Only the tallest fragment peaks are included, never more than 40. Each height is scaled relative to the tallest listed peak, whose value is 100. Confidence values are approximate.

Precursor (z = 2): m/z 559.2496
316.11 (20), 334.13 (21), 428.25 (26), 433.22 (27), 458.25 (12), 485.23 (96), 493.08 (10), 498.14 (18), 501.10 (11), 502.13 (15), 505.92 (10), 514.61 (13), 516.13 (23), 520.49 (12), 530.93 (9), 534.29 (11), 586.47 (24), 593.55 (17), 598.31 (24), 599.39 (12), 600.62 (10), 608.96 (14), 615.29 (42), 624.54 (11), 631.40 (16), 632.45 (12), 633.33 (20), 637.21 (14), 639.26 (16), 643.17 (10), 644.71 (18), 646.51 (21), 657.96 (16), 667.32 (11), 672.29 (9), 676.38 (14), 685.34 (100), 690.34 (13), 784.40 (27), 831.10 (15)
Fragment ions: 428.25 is y5 | 485.23 is y6 | 598.31 is y7 | 685.34 is y8 | 784.40 is y9 | 458.25 is y10(2+) | 334.13 is b3 | 433.22 is b4 | 633.33 is b6 | 690.34 is b7 | 667.32 is y8-H2O | 316.11 is b3-H2O | 615.29 is b6-H2O | 672.29 is b7-H2O | 599.39 is y7 13C
Peptide: DSMVSIGGGSAH
Probability correct: 99%
Modified residues: none
Calculated mass: 1116.4870 Da
Cleavages seen: 6 of 11
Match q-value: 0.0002
Measured neutral mass: 1116.485 Da
Order not shown by the fragments: D1-S2, G8-H12

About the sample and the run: Organism of origin: Schizosaccharomyces pombe OY26. Experimental condition: strain: oy26; material: whole cell lysate; extract: in-gel digest with AspN. Enzyme used for proteolysis: Asp-N. The peptide ions were fragmented by CID; the mass spectrometer was LTQ Orbitrap Elite. Low-resolution MS/MS; allow 0.5 m/z on fragment masses.